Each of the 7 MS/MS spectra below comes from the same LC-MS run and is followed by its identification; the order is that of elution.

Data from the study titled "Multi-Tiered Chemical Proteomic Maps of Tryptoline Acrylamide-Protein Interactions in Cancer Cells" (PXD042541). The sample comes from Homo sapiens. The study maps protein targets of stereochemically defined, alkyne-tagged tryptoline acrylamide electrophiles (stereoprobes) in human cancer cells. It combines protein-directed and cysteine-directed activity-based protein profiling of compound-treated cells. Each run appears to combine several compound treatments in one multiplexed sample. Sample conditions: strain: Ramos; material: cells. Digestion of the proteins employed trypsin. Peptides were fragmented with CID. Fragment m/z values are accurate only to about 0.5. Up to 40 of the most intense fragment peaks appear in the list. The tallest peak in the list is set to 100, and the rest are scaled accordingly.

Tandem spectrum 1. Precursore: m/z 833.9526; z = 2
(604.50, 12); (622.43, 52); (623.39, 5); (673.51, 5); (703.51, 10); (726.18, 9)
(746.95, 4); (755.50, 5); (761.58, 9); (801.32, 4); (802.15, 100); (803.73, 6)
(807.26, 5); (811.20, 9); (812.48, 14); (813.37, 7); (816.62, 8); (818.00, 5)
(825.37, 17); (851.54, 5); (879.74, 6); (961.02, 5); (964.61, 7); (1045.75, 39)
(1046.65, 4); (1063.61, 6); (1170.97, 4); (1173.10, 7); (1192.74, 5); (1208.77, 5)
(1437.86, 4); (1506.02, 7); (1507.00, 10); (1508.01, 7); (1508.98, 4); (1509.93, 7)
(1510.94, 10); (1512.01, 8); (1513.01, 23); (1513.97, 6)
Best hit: (tmtpro)-GLEVINDYHFR (prob. 99%)
Fragment assignments: 622.43 -> y4 | 851.54 -> y6 | 964.61 -> y7 | 1063.61 -> y8 | 1192.74 -> y9 | 604.50 -> b3 | 703.51 -> b4 | 816.62 -> b5 | 1045.75 -> b7 | 1208.77 -> b8 | 746.95 -> b10²⁺ | 825.37 -> precursor-H2O²⁺ | 623.39 -> y4 iso1

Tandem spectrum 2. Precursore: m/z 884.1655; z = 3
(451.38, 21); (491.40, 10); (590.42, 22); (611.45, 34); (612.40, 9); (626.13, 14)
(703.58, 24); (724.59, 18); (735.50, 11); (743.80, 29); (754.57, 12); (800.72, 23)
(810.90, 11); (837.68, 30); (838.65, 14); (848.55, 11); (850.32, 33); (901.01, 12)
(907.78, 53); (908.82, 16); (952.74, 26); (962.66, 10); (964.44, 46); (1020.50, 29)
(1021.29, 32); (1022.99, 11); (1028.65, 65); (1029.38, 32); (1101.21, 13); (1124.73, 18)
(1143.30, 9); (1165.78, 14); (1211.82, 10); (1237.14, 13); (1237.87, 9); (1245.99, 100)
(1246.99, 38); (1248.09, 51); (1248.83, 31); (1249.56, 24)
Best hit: (tmtpro)-VNENK(tmtpro)YENVDLLC(cam)K(tmtpro) (prob. 99%)
Fragment assignments: 451.38 -> y1 | 611.45 -> y2 | 724.59 -> y3 | 837.68 -> y4 | 952.74 -> y5 | 1165.78 -> y7 | 743.80 -> b7²⁺ | 800.72 -> b8²⁺ | 850.32 -> b9²⁺ | 907.78 -> b10²⁺ | 964.44 -> b11²⁺ | 612.40 -> y2 iso1 | 838.65 -> y4 iso1

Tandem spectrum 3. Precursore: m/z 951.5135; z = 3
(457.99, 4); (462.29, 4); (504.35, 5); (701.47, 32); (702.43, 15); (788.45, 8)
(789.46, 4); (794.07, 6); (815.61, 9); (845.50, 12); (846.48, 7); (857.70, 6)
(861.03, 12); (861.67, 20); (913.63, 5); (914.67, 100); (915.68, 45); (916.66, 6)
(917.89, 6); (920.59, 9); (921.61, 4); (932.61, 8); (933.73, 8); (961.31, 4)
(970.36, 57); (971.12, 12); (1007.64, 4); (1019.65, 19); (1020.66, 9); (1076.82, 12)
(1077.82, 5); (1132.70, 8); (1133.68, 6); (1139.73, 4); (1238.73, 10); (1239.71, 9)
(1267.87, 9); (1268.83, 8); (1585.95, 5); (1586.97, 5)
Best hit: (tmtpro)-GAAPTLVPQQPEQVLSSGSPAASEAR (prob. 99%)
Fragment assignments: 462.29 -> y4 | 701.47 -> y7 | 788.45 -> y8 | 845.50 -> y9 | 932.61 -> y10 | 1132.70 -> y12 | 1585.95 -> y16 | 857.70 -> y17²⁺ | 970.36 -> y19²⁺ | 504.35 -> b3 | 815.61 -> b6 | 914.67 -> b7 | 1139.73 -> b9 | 1267.87 -> b10 | 861.03 -> b14²⁺ | 917.89 -> b15²⁺ | 1076.82 -> b19²⁺ | 1019.65 -> y11 or y20²⁺ | 789.46 -> y8 iso1 | 846.48 -> y9 iso1 | 915.68 -> b7 iso1 | 1133.68 -> y12 iso1 | 1268.83 -> b10 iso1 | 1586.97 -> y16 iso1

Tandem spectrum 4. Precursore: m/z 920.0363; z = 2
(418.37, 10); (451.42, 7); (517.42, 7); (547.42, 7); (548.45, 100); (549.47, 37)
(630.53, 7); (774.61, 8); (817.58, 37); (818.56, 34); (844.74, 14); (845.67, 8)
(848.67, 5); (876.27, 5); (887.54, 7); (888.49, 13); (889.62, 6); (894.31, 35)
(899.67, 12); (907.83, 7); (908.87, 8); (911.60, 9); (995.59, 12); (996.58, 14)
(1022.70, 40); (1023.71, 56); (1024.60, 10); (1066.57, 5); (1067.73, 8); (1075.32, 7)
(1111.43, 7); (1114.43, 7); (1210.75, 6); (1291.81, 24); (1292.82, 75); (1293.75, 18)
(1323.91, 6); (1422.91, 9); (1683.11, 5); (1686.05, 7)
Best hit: (tmtpro)-LVLNYDPGDPK(tmtpro) (prob. 99%)
Fragment assignments: 451.42 -> y1 | 548.45 -> y2 | 817.58 -> y5 | 418.37 -> b1 | 517.42 -> b2 | 630.53 -> b3 | 907.83 -> b5 | 1022.70 -> b6 | 1291.81 -> b9 | 549.47 -> y2 iso1

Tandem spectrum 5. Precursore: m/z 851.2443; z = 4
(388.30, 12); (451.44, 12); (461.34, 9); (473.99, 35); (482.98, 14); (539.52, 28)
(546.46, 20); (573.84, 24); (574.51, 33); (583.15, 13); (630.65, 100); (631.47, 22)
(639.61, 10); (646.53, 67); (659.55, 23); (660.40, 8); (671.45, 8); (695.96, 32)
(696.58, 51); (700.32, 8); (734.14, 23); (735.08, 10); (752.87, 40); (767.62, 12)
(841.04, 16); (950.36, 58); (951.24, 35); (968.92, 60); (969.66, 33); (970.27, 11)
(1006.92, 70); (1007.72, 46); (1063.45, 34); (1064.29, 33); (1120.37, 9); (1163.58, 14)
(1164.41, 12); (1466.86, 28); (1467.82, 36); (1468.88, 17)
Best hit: (tmtpro)-EITASSAISILIK(tmtpro)PEQETDPLPVVSR (prob. 90%)
Fragment assignments: 767.62 -> y7 | 1466.86 -> y13 | 734.14 -> y13²⁺ | 950.36 -> y14²⁺ | 1006.92 -> y15²⁺ | 671.45 -> y15³⁺ | 1063.45 -> y16²⁺ | 1163.58 -> y18²⁺ | 482.98 -> b7²⁺ | 639.61 -> b10²⁺ | 968.92 -> b13²⁺ | 539.52 -> b8²⁺ or y5-H2O

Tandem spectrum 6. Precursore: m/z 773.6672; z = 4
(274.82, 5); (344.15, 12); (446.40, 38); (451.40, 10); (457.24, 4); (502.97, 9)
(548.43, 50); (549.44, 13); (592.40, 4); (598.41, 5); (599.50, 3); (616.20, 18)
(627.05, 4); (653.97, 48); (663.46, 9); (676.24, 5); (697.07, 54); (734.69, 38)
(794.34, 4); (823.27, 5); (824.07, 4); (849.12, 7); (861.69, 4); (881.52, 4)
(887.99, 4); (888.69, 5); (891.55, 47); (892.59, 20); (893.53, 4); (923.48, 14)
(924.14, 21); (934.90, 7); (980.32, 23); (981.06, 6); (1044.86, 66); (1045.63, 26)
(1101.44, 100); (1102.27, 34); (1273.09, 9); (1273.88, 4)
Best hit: (tmtpro)-IREYFGEFGEIEAIELPMDPK(tmtpro) (prob. 99%)
Fragment assignments: 451.40 -> y1 | 548.43 -> y2 | 274.82 -> y2²⁺ | 663.46 -> y3 | 794.34 -> y4 | 891.55 -> y5 | 446.40 -> y5²⁺ | 502.97 -> y6²⁺ | 887.99 -> b12²⁺ | 923.48 -> b13²⁺ | 980.32 -> b14²⁺ | 1044.86 -> b15²⁺ | 1101.44 -> b16²⁺ | 1273.09 -> b19²⁺ | 549.44 -> y2 iso1 | 892.59 -> y5 iso1

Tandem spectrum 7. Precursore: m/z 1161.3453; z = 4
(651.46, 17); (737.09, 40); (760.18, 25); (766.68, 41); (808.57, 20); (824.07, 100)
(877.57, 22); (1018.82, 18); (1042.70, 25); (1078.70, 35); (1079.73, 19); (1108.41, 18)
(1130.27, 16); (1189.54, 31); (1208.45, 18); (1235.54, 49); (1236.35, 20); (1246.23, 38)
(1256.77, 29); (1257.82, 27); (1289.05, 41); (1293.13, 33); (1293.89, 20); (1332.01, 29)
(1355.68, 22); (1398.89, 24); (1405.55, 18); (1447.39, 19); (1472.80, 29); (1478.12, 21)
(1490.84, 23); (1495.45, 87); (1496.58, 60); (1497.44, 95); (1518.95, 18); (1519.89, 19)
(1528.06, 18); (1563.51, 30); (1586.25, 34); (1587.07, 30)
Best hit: (tmtpro)-NIFESFVDYVAVEQLDGDNK(tmtpro)YDAGEHGLQEAEK(tmtpro) (prob. 90%)
Fragment assignments: 651.46 -> y3 | 1078.70 -> y7 | 1472.80 -> y11 | 737.09 -> y11²⁺ | 1235.54 -> y17²⁺ | 824.07 -> y17³⁺ | 1293.13 -> y18²⁺ | 1478.12 -> y21²⁺ | 1018.82 -> y22³⁺ | 808.57 -> b4 | 1042.70 -> b6 | 1256.77 -> b8 | 1518.95 -> b10 | 760.18 -> b10²⁺ | 1586.25 -> b22²⁺ | 877.57 -> b5-H2O | 1490.84 -> a10 | 1079.73 -> y7 iso1 | 1257.82 -> b8 iso1